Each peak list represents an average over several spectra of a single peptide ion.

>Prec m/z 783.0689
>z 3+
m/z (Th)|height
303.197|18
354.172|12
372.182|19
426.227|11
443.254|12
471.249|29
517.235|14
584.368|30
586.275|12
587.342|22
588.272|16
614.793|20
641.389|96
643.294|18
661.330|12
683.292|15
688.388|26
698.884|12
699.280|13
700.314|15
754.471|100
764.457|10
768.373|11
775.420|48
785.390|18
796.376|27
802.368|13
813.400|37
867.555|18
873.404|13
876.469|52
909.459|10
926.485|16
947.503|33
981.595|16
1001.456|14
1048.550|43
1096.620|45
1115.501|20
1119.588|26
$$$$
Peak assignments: y6 587.342, y7 688.388, y8 775.420, y9 876.469, y10 947.503, y11 1048.550, y12 1119.588, b5 517.235, b6 588.272, b8 802.368, b9 873.404, b11 1001.456, b12 1115.501
Possible identities:
1) TVGC(+57.02)VAVDAAGNLATATSTGGLVNK | 0.99
Modifications: carbamidomethylation on C4; Order not fixed by the main ion series: T1-V5, V7-D8, A10-G11, G20-K25

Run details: Species of origin: Zea mays. Precursors were fragmented using CID.